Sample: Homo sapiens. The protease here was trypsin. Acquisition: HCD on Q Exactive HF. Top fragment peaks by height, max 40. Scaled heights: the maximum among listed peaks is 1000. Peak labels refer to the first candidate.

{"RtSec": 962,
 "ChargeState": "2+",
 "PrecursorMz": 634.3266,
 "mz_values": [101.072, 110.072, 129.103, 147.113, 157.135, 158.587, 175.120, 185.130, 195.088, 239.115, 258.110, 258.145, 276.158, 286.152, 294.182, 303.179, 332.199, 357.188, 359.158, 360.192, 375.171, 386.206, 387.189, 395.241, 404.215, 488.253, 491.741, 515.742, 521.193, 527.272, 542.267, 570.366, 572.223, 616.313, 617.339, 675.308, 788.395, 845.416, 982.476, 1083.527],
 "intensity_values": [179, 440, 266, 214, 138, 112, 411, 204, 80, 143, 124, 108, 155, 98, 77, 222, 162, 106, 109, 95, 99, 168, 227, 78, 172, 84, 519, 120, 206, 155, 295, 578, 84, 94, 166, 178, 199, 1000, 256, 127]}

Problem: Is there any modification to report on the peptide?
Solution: No, there is none to report.

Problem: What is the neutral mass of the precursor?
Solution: 1266.639 Da, found by subtracting 1.00728 from the m/z and multiplying the difference by 2.

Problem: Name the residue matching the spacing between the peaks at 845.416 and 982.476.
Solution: The gap comes to 137.060. The residue that fits is histidine (H), residue mass 137.059.

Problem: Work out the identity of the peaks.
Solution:
175.120  y1
303.179  y2
675.308  y5
788.395  y6
845.416  y7
982.476  y8
491.741  y8^2
1083.527  y9
542.267  y9^2
185.130  b2
286.152  y2-17
157.135  a2
195.088  int HG
239.115  int TH
258.110  int EQ
101.072  imm(Q)
110.072  imm(H)

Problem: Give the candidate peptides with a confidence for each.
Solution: ALTHGLNEEQR
Posterior probability: 99%

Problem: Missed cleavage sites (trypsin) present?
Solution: Zero missed sites.

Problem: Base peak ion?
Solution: m/z 845.416 is labelled y7, which refers to the last 7 residues (GLNEEQR), charge 1+.

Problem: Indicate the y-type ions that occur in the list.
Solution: y1, y2, y5, y6, y7, y8 and y9.